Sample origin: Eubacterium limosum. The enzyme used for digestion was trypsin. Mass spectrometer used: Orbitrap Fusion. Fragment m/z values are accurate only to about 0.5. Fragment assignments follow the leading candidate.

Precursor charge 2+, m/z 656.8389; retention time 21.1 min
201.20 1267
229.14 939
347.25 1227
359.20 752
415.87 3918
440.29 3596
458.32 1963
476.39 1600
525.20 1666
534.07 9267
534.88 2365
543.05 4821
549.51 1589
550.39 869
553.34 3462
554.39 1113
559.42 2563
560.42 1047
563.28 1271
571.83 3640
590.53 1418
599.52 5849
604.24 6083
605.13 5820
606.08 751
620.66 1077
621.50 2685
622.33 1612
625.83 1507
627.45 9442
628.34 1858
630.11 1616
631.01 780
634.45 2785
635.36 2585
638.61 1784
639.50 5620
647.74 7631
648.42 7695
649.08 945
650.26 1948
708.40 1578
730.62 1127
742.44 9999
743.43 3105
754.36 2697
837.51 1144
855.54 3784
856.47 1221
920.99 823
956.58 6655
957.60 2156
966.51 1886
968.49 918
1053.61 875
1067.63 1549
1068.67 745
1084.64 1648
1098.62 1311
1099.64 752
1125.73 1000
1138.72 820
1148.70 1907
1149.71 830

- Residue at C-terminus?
  Lysine, K.

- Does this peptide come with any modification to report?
  No modifications to list.

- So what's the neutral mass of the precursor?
  M = (m/z − 1.00728) × 2 = 1311.663 Da.

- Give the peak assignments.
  {"y3 +SIK": 347.25, "y4 +E": 476.39, "y6 +HE": 742.44, "y7 +I": 855.54, "y8 +T": 956.58, "y9 +Q": 1084.64, "y9++": 543.05, "y10++ +I": 599.52, "b2 +DI": 229.14, "b4 +QT": 458.32, "b6 +IH": 708.40, "b7 +E": 837.51, "b8 +E": 966.51, "b9 +S": 1053.61, "y9-NH3": 1067.63, "b4-H2O": 440.29, "b5-H2O": 553.34, "b10-H2O": 1148.70, "a2": 201.20, "prec-H2O++": 647.74, "y6 isotope": 743.43, "y7 isotope": 856.47, "y8 isotope": 957.60, "y9-NH3 isotope": 1068.67, "b10-H2O isotope": 1149.71}

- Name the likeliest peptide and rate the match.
  DIQTIHEESIK - secure, 99%

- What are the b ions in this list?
  b2, b4, b6, b7, b8 and b9.